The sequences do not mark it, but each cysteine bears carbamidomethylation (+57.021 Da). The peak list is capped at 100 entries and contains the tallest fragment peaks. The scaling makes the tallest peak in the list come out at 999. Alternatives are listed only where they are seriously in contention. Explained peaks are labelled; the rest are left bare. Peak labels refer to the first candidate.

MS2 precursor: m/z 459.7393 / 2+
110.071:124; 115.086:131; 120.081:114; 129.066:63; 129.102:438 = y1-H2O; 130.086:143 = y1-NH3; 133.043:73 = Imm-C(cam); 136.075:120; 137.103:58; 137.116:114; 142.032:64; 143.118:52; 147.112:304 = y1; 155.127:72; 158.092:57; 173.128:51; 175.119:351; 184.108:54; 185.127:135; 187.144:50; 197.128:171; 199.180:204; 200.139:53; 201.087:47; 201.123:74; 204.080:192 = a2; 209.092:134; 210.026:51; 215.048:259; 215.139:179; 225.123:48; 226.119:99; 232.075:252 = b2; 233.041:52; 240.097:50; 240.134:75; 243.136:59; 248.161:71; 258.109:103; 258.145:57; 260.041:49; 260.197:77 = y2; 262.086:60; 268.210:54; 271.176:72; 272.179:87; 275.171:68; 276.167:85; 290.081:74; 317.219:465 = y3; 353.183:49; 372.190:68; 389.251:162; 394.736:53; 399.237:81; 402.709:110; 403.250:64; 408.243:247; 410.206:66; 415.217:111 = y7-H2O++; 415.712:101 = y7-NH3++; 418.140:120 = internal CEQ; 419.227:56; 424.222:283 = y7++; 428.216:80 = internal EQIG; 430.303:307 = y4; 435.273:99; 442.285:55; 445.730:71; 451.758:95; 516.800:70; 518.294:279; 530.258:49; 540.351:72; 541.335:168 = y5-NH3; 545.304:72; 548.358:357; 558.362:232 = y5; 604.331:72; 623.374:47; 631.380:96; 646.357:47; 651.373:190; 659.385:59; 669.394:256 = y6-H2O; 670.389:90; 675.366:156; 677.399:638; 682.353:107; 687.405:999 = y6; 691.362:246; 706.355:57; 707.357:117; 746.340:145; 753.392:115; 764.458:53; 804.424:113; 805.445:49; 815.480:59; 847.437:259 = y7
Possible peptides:
  ACEQIGLK, 99%
Calculated monoisotopic mass: 917.4641 Da | Matched intensity: 36% | Protein: LIM domain only protein 7 (LMO7, Q8WWI1) | Organism: Homo sapiens

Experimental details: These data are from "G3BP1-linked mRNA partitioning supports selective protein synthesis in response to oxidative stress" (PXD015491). This one is from Homo sapiens. Sample conditions: strain: PC-3; material: cells; extract: streptavidin pull-down of APEX-biotinylated proteins; silac mix: light empty-vector APEX control and heavy APEX-G3BP1. The protease here was trypsin. Acquired on Orbitrap Fusion Lumos with HCD.